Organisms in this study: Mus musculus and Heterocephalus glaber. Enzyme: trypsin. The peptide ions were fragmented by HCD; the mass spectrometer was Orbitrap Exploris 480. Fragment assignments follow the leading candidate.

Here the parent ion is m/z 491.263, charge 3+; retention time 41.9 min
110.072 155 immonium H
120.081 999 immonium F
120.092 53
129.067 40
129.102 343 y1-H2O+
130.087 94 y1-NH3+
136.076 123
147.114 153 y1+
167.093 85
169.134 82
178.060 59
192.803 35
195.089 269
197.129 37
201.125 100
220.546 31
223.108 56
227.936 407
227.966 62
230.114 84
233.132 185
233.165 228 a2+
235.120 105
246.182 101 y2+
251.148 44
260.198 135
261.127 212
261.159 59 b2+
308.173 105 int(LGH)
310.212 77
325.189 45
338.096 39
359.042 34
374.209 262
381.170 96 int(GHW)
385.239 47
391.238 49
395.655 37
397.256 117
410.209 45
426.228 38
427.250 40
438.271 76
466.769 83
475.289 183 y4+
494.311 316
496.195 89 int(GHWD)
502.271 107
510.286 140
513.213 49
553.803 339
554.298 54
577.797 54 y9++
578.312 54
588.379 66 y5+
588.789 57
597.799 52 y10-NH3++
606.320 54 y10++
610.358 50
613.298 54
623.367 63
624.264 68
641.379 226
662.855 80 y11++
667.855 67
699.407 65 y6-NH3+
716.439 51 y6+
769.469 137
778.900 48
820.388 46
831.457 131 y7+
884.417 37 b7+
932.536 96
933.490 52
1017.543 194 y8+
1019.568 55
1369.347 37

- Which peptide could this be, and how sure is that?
    FLGHWDQLTQVK - 99%
Likely interfering peptide: M[Oxidation]LLQQDLSSYKFPHLK, charge 4, m/z 491.76; its peaks: y2+ (260.198) | b2+ (261.127) | y3+ (397.256) | y4+ (494.311) | b4+ (502.271) | y5+ (641.379) | y7+ (932.536) | y8+ (1019.568)